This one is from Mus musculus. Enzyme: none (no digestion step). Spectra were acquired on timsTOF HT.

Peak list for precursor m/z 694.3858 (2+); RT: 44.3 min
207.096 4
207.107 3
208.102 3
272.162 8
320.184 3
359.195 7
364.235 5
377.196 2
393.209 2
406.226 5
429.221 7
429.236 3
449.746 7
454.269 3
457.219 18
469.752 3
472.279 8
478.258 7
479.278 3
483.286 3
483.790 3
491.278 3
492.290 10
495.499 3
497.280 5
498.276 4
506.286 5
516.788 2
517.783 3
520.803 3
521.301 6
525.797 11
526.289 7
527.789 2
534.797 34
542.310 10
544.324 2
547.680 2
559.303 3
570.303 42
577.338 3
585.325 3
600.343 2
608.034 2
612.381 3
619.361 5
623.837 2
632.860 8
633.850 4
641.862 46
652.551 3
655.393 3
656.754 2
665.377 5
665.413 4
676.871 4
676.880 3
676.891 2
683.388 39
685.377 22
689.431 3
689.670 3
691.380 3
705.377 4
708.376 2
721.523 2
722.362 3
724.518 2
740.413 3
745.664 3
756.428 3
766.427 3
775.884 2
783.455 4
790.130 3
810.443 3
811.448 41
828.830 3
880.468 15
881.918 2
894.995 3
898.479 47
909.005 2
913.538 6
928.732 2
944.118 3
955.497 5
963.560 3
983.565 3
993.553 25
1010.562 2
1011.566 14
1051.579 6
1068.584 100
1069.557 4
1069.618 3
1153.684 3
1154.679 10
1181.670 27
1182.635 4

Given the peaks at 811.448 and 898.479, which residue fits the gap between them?
The interval measures 87.031 and matches serine (S), residue mass 87.032.

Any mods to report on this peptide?
None to report.

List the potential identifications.
ATFHLLQSLGITS - confident

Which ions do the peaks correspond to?
1068.584 (b10), 898.479 (b8), 641.862 (b12^2), 570.303 (b5), 811.448 (b7), 683.388 (b6), 534.797 (b10^2), 1181.670 (b11), 993.553 (b9-18), 685.377 (precursor-18^2), 457.219 (b4), 880.468 (b8-18), 1011.566 (b9), 525.797 (b10-18^2), 542.310 (a5), 492.290 (int(HLLQ)), 272.162 (int(GIT)), 472.279 (y5-18), 632.860 (b12-18^2), 359.195 (y4-18), 449.746 (b8^2), 526.289 (b10-17^2), 913.538 (y9-18), 1051.579 (y10-17), 364.235 (int(HLL)), 406.226 (b7^2), 665.377 (b6-18), 497.280 (b9-18^2), 506.286 (b9^2), 705.377 (y7), 207.096 (y2), 783.455 (a7), 983.565 (a9), 655.393 (a6), 320.184 (y3), 559.303 (y6-18)

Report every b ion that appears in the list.
b4, b5, b6, b7, b8, b9, b10, b11 and b12.

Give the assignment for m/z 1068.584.
That peak, m/z 1068.584, is b10: the first 10 residues (ATFHLLQSLG), charge 1+.